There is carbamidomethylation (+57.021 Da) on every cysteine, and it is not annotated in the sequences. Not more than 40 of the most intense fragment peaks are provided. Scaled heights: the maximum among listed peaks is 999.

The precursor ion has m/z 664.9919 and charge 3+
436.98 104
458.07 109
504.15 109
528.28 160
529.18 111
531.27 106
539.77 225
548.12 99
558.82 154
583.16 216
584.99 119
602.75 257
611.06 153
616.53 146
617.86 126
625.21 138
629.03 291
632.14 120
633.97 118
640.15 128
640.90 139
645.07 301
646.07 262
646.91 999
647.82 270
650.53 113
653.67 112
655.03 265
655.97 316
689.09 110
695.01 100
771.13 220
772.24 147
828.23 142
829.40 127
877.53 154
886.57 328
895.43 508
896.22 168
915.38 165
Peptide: RGDESTFTIASGGGPQDIGK - 90%
Chemical formula: C83H133N25O32; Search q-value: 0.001; Neutral mass: 1991.954 Da; Stretches of unproven order: R1-I9, G13-I18, G19-K20
Annotation: 458.07 = b4 or y10(2+), 504.15 = b9(2+), 539.77 = b10(2+), 583.16 = b11(2+), 640.15 = b13(2+) or y6-NH3, 771.13 = y8, 828.23 = y9, 895.43 = b18(2+), 915.38 = y10

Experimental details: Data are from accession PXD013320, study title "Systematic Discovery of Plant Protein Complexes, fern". The sample was prepared from Ceratopteris richardii. Sample details: run type: fraction series; material: frond extract; extract: native extract, size exclusion chromatography. Enzymatic digestion was performed using trypsin. Instrument | Orbitrap Fusion. Fragment masses are of low resolution, good to about 0.5 m/z.